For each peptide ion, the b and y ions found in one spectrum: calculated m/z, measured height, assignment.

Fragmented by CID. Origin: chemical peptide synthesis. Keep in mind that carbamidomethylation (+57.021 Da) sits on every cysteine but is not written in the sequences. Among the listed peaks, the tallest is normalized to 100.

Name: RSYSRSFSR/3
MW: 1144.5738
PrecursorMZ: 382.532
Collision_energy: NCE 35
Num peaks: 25
175.12 15 y1
204.11 1 b3++
205.11 2 y3++
244.14 7 b2
247.62 1 b4++
248.63 2 y4++
262.15 23 y2
325.67 46 b5++
326.68 4 y5++
369.19 10 b6++
370.20 5 y6++
407.20 21 b3
409.22 25 y3
442.72 13 b7++
451.73 25 y7++
486.24 39 b8++
494.24 16 b4
495.24 100 y8++
496.25 84 y4
650.34 1 b5
652.35 1 y5
737.37 1 b6
739.38 1 y6
884.44 1 b7
902.45 1 y7

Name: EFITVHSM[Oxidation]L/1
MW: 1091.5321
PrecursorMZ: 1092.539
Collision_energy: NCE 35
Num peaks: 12
366.17 5 y3
390.20 1 b3
491.25 3 b4
503.23 100 y4
590.32 10 b5
602.30 17 y5
703.34 31 y6
727.38 67 b6
814.41 46 b7
816.43 15 y7
961.44 49 b8
963.50 9 y8

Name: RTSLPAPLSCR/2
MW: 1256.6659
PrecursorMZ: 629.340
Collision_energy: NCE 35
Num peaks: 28
258.16 6 b2
278.17 2 b5++
313.68 1 b6++
316.66 3 y5++
335.15 7 y2
345.19 10 b3
352.18 4 y6++
362.21 10 b7++
400.71 5 y7++
422.18 8 y3
457.25 3 y8++
458.27 41 b4
462.27 3 b9++
535.27 5 y4
542.28 5 b10++
551.29 5 y10++
555.32 12 b5
626.36 1 b6
632.32 6 y5
703.36 8 y6
723.41 5 b7
800.41 100 y7
836.50 48 b8
913.49 20 y8
923.53 31 b9
1000.52 32 y9
1083.56 34 b10
1101.57 72 y10

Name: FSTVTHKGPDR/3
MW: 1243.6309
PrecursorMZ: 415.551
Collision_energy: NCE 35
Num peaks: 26
145.58 1 y2++
175.12 6 y1
194.10 1 y3++
222.61 1 y4++
235.11 14 b2
286.66 6 y5++
290.15 1 y2
336.16 3 b3
337.17 10 b6++
355.19 4 y6++
387.20 8 y3
401.22 8 b7++
405.71 17 y7++
429.73 2 b8++
435.22 4 b4
444.22 13 y4
455.25 34 y8++
478.25 1 b9++
505.77 100 y9++
535.77 6 b10++
549.29 63 y10++
572.32 11 y5
673.33 1 b6
709.37 1 y6
801.43 1 b7
810.42 1 y7

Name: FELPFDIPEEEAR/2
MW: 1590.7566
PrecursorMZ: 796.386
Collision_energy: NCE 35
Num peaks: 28
246.16 1 y2
277.12 19 b2
365.67 1 y6++
375.20 1 y3
390.20 14 b3
422.21 1 y7++
487.26 1 b4
504.24 2 y4
553.26 1 y9++
601.79 54 y10++
633.28 1 y5
634.32 3 b5
658.33 73 y11++
722.85 1 y12++
730.34 100 y6
749.35 11 b6
843.42 18 y7
862.43 38 b7
958.45 14 y8
959.49 5 b8
1088.53 1 b9
1105.52 6 y9
1202.57 77 y10
1217.57 1 b10
1315.65 5 y11
1346.62 1 b11
1417.65 1 b12
1444.70 1 y12

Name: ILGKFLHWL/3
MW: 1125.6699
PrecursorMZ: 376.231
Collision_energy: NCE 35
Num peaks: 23
132.10 6 y1
206.65 1 b4++
227.18 13 b2
228.12 2 y3++
280.18 1 b5++
284.20 1 b3
318.18 3 y2
336.73 1 b6++
358.20 7 y5++
405.26 3 b7++
412.29 1 b4
422.25 1 y6++
450.76 100 y7++
455.24 1 y3
498.29 5 b8++
507.30 73 y8++
559.36 1 b5
568.32 1 y4
672.44 1 b6
715.39 2 y5
809.50 1 b7
843.49 1 y6
900.51 1 y7